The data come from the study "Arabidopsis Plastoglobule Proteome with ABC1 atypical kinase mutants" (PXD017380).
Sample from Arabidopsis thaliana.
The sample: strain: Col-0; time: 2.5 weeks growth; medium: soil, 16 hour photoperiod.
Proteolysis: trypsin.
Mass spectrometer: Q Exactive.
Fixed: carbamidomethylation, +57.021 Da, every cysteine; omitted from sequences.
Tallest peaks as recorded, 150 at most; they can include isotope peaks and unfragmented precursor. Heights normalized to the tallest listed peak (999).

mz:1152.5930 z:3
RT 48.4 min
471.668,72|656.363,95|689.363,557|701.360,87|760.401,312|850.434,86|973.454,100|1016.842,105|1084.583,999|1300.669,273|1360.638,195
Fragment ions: 689.363 is y5, 701.360 is b7, 760.401 is y6, 1084.583 is y9, 1300.669 is y11
Peptide matches:
* QLAVMSAFLGPDQAATEQLLATDPQVAPW[Dioxidation]VQK - 35%